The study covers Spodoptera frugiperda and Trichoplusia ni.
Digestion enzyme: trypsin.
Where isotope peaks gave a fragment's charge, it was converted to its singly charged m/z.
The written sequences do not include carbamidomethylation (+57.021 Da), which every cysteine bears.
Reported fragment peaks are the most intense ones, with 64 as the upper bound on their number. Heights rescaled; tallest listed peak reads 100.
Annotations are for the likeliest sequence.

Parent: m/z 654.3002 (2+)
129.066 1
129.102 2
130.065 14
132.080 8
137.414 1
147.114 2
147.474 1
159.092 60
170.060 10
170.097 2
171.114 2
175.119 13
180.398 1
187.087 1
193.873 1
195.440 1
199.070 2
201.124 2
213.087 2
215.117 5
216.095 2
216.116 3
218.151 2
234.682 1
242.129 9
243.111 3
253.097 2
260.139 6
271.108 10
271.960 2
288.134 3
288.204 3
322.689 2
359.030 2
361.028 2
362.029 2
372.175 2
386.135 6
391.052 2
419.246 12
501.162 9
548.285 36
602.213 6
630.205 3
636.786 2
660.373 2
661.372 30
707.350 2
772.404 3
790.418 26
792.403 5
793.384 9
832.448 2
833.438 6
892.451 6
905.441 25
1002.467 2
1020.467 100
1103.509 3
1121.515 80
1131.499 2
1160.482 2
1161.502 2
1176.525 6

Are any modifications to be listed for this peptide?
No, there is none to report.

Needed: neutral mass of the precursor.
The calculation (m/z − 1.00728) × 2 returns 1306.586 Da.

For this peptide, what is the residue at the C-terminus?
Residue: arginine (R).

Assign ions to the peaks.
y1 at 175.119; y2 at 288.204; y3 at 419.246; y4 at 548.285; y5 at 661.372; y6 at 790.418; y7 at 905.441; y8 at 1020.467; y9 at 1121.515; b2 at 288.134; y6-H2O at 772.404; y8-H2O at 1002.467; y9-H2O at 1103.509; a2 at 260.139; internal-EIE at 372.175; W immonium at 159.092

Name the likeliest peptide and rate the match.
WTDDEIEMLR (near certain)